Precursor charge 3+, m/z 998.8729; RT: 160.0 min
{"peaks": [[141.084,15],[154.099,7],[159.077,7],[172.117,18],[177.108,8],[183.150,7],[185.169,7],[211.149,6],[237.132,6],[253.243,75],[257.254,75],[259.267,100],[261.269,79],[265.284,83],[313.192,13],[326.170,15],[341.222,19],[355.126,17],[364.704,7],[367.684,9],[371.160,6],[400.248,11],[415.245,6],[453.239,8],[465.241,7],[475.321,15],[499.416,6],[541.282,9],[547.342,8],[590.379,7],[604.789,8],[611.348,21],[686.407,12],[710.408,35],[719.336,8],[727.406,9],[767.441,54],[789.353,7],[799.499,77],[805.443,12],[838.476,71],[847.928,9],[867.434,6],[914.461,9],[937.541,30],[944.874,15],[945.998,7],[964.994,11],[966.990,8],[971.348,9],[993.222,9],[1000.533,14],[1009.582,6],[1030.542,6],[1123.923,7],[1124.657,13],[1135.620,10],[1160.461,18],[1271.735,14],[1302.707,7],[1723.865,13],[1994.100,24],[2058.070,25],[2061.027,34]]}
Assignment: (+304.21)-GLPNLPIDFPTSAAC(+57.02)QAVAGVC(+57.02)K(+304.21)
How sure: 90%
Also possible: none in contention
Elemental formula: C120[13C]14H218N30[15N]4O38S2; Monoisotopic mass: 2993.5964 Da; Precursor error: +0.2 ppm; Backbone bonds with an ion: 10 of 22; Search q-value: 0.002; Measured neutral mass: 2993.597 Da; Specificity: one end was not made by the enzyme; Stretches of unproven order: G1-L2, P3-N4, P6-D8, P10-A17, C22-K23
Marked peaks:
326.17: PID internal
475.32: b2
611.35: y2
686.41: b4
710.41: y3
767.44: y4
799.50: b5
838.48: y5
937.54: y6
1124.66: b8
1271.74: b9
1723.87: y14
2058.07: b17

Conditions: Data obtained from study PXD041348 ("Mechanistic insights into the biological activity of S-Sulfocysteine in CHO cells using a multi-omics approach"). The biological source of the sample is Cricetulus griseus. Sample details: run type: fraction series; strain: CHO-K1 GS; material: cells; extract: tryptic peptides, high pH reversed-phase fraction; fraction: fraction 4. Enzymatic digestion was performed using trypsin. The mass spectrometer used for acquisition was timsTOF Pro.